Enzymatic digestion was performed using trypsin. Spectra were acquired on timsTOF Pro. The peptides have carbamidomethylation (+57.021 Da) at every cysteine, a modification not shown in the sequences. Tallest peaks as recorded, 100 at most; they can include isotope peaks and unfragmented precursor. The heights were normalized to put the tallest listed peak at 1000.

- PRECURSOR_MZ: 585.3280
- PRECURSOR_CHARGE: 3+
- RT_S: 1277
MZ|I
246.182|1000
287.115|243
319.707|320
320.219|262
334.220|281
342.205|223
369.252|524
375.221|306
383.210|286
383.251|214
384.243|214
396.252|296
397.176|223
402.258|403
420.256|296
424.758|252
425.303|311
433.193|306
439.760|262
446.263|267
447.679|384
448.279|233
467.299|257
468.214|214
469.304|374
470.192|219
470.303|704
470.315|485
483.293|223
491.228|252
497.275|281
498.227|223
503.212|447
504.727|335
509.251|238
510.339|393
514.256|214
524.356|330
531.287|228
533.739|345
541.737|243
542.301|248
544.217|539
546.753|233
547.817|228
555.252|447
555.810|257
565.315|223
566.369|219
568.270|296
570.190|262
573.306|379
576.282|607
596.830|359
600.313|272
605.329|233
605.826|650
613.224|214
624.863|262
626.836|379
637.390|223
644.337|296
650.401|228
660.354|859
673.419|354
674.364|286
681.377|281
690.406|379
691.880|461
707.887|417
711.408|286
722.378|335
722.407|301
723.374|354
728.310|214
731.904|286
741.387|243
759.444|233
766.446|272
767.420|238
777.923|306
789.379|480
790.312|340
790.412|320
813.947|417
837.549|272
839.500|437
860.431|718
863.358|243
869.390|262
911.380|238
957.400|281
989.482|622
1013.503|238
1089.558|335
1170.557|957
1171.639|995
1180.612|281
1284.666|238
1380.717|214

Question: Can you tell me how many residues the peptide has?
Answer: Residue count: 17.

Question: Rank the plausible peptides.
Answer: KAAAKPVVEAEDVAEVK
Reliability: secure, 99%

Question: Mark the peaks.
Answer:
- y2+, 246.182
- y3+, 375.221
- y4+, 446.263
- y6+, 660.354
- y8+, 860.431
- y9+, 989.482
- y12+, 1284.666
- y15++, 777.923
- b5+, 470.303
- b8++, 383.251
- b10++, 483.293
- b11++, 547.817
- b12++, 605.329
- b14-H2O++, 681.377

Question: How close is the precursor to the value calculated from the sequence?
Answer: Error 0.0 ppm vs. calculated m/z 585.3280.

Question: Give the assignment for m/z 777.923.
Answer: m/z 777.923 is identified as y15++, representing the last 15 residues (AAKPVVEAEDVAEVK), charge 2+.

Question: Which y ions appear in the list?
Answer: y2, y3, y4, y6, y8, y9, y12 and y15.

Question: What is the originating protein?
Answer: Ribonuclease E (rne, Q57DJ7), residues 862 to 878.